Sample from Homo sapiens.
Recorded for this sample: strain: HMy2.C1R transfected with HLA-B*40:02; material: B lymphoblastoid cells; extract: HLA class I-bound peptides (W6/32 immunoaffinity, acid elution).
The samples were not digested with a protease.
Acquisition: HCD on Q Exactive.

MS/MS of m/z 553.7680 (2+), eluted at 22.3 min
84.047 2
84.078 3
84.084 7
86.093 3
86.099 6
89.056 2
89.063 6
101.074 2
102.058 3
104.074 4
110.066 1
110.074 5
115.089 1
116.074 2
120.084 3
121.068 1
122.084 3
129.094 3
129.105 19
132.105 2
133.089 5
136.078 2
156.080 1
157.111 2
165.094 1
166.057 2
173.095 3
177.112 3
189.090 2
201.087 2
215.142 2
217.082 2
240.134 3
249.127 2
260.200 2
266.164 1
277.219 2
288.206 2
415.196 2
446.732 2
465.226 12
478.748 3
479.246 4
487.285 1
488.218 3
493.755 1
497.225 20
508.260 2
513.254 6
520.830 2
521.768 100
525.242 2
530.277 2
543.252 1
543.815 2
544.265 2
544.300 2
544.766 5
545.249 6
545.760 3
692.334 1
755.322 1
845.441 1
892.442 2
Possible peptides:
#1 REEQM(ox)ERL (90%)
Mods: oxidation on M5; Chemical formula: C43H75N15O17S; Calculated monoisotopic mass: 1105.5186 Da; Cleavages seen: 4 of 7; Protein match: Clathrin light chain A (CLTA, P09496); Position in protein: 114-121; Organism: Homo sapiens; Neutral mass: 1105.521 Da
Interpreted peaks: 521.768: parent-CH4SO++, 86.099: imm(L/I), 545.249: parent-NH3++, 544.766: parent-H2O++, 488.218: b7++, 288.206: y2+, 415.196: b3+, 525.242: b4-H2O+, 543.252: b4+, 692.334: y5+